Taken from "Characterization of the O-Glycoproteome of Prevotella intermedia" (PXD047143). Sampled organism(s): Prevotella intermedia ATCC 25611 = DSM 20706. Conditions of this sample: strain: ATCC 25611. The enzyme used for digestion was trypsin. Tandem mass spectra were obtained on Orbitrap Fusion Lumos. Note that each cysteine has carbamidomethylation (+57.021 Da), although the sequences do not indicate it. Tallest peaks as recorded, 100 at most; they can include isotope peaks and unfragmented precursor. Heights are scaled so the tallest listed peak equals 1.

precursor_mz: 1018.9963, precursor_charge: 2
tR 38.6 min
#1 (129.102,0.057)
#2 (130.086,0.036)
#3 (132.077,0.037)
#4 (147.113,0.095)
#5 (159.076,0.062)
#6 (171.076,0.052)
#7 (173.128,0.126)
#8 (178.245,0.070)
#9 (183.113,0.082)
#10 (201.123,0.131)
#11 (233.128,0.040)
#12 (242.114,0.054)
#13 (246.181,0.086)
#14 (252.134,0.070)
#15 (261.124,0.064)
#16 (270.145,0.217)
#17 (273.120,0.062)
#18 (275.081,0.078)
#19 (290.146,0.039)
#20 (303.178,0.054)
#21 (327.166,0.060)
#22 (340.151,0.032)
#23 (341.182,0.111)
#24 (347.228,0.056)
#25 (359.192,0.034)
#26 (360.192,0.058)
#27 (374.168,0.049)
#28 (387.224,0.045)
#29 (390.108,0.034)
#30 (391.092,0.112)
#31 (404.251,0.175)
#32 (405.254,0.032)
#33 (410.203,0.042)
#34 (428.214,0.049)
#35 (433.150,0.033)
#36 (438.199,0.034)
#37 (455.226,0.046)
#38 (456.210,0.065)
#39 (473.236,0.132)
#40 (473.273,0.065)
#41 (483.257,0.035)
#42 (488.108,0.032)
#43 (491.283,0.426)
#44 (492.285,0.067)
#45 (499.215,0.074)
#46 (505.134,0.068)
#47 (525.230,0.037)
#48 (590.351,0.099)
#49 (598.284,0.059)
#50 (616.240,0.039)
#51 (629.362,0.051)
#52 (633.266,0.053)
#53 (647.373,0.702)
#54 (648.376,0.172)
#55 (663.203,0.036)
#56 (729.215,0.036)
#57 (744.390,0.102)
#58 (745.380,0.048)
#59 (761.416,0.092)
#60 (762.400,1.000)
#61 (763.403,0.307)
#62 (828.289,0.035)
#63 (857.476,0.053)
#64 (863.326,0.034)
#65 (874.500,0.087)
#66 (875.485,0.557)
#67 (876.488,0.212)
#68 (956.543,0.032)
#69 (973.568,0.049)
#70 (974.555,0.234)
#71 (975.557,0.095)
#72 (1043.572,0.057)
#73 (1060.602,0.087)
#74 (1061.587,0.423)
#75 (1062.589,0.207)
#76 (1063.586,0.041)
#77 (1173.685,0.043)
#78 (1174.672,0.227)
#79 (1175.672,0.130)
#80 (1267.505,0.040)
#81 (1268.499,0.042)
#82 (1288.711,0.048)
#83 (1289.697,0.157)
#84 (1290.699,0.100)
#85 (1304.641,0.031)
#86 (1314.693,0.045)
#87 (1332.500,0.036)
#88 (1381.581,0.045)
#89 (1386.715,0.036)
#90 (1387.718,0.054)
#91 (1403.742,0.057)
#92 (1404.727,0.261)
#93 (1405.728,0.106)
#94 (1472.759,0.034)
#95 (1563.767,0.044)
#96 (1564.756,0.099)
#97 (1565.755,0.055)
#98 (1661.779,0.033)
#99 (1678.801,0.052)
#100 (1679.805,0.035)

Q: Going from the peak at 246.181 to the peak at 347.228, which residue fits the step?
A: Observed 101.047, residue mass 101.048, matched to threonine (T).

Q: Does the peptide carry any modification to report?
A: Yes, record deamidation on N7.

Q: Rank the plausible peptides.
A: VTSANCN(deam)DLSVIDGVSGTVK 99%

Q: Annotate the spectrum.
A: [(129.10, "y1-H2O+"), (130.09, "y1-NH3+"), (147.11, "y1+"), (159.08, "SA internal"), (173.13, "a2+"), (183.11, "b2-H2O+"), (201.12, "b2+"), (246.18, "y2+"), (270.15, "b3-H2O+"), (273.12, "SAN internal"), (275.08, "NC internal"), (341.18, "b4-H2O+"), (347.23, "y3+"), (359.19, "b4+"), (374.17, "TSAN internal"), (387.22, "y4-NH3+"), (390.11, "NCN(deam) internal"), (391.09, "CN(deam)D internal"), (404.25, "y4+"), (405.25, "y4+ isotope"), (433.15, "SANC internal"), (455.23, "b5-H2O+"), (456.21, "b5-NH3+"), (473.24, "b5+"), (473.27, "y5-H2O+"), (491.28, "y5+"), (492.29, "y5+ isotope"), (505.13, "NCN(deam)D internal"), (590.35, "y6+"), (616.24, "b6-NH3+"), (629.36, "y7-H2O+"), (633.27, "b6+"), (647.37, "y7+"), (648.38, "y7+ isotope"), (744.39, "y8-H2O+"), (745.38, "y8-NH3+"), (762.40, "y8+"), (763.40, "y8+ isotope"), (857.48, "y9-H2O+"), (863.33, "b8+"), (875.49, "y9+"), (876.49, "y9+ isotope"), (956.54, "y10-H2O+"), (974.56, "y10+"), (975.56, "y10+ isotope"), (1043.57, "y11-H2O+"), (1061.59, "y11+"), (1062.59, "y11+ isotope"), (1063.59, "y11+ 2nd isotope"), (1174.67, "y12+"), (1175.67, "y12+ isotope"), (1289.70, "y13+"), (1290.70, "y13+ isotope"), (1386.72, "y14-H2O+"), (1387.72, "y14-H2O+ isotope"), (1404.73, "y14+"), (1405.73, "y14+ isotope"), (1564.76, "y15+"), (1565.76, "y15+ isotope"), (1661.78, "y16-NH3+"), (1678.80, "y16+"), (1679.81, "y16+ isotope")]

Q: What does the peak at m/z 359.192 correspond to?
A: At m/z 359.192 the ion is b4+, which denotes the first 4 residues (VTSA), charge 1+.

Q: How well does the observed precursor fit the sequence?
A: The m/z calculates to 1018.9939, so the error is +2.4 ppm.

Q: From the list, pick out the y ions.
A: y1, y2, y3, y4, y5, y6, y7, y8, y9, y10, y11, y12, y13, y14, y15 and y16.

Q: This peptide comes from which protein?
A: Peptidase (CTM58_10955, A0A2M8TQN0), residues 34 to 53; the same sequence is also encoded elsewhere (other genes: 1).